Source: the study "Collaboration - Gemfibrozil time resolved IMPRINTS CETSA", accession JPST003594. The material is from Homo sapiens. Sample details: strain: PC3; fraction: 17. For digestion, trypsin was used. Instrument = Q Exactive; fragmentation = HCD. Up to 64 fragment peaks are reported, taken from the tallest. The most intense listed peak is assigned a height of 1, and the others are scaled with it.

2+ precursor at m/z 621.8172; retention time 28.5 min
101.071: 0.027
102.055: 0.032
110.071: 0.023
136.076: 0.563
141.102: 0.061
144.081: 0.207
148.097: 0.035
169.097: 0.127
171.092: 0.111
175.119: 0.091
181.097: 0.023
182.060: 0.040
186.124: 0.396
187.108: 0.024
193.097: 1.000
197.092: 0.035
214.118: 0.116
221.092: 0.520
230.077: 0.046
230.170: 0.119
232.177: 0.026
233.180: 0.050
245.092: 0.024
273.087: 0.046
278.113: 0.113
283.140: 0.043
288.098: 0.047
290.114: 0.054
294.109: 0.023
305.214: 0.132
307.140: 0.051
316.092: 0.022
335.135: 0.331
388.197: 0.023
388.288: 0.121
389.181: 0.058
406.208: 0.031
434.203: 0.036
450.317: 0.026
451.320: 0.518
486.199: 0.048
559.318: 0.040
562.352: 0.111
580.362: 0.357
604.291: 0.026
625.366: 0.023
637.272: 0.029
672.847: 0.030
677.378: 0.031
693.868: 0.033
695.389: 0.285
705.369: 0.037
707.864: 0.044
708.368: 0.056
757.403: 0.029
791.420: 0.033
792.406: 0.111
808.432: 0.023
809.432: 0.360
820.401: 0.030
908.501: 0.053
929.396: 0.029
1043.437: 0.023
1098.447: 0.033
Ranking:
1. GYNVNDEK(tmtpro) - 99%
Modifications: a TMTpro tag on K8 | Precursor error: -1.1 ppm | Explained intensity: 72% | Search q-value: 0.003 | Taxon: Homo sapiens
Fragment matches:
101.071: 0.027 <unassigned>
102.055: 0.032 <immonium E>
110.071: 0.023 <unassigned>
136.076: 0.563 <immonium Y>
141.102: 0.061 <unassigned>
144.081: 0.207 <unassigned>
148.097: 0.035 <unassigned>
169.097: 0.127 <unassigned>
171.092: 0.111 <unassigned>
175.119: 0.091 <unassigned>
181.097: 0.023 <unassigned>
182.060: 0.040 <unassigned>
186.124: 0.396 <NV-CO internal>
187.108: 0.024 <unassigned>
193.097: 1.000 <a2>
197.092: 0.035 <unassigned>
214.118: 0.116 <NV internal>
221.092: 0.520 <b2>
230.077: 0.046 <ND internal>
230.170: 0.119 <unassigned>
232.177: 0.026 <unassigned>
233.180: 0.050 <unassigned>
245.092: 0.024 <unassigned>
273.087: 0.046 <unassigned>
278.113: 0.113 <YN internal>
283.140: 0.043 <unassigned>
288.098: 0.047 <unassigned>
290.114: 0.054 <unassigned>
294.109: 0.023 <unassigned>
305.214: 0.132 <tag ion>
307.140: 0.051 <a3>
316.092: 0.022 <unassigned>
335.135: 0.331 <b3>
388.197: 0.023 <unassigned>
388.288: 0.121 <unassigned>
389.181: 0.058 <unassigned>
406.208: 0.031 <a4>
434.203: 0.036 <b4>
450.317: 0.026 <unassigned>
451.320: 0.518 <y1>
486.199: 0.048 <unassigned>
559.318: 0.040 <unassigned>
562.352: 0.111 <y2-H2O>
580.362: 0.357 <y2>
604.291: 0.026 <unassigned>
625.366: 0.023 <unassigned>
637.272: 0.029 <unassigned>
672.847: 0.030 <unassigned>
677.378: 0.031 <y3-H2O>
693.868: 0.033 <unassigned>
695.389: 0.285 <y3>
705.369: 0.037 <unassigned>
707.864: 0.044 <unassigned>
708.368: 0.056 <unassigned>
757.403: 0.029 <unassigned>
791.420: 0.033 <y4-H2O>
792.406: 0.111 <y4-NH3>
808.432: 0.023 <unassigned>
809.432: 0.360 <y4>
820.401: 0.030 <unassigned>
908.501: 0.053 <y5>
929.396: 0.029 <unassigned>
1043.437: 0.023 <unassigned>
1098.447: 0.033 <unassigned>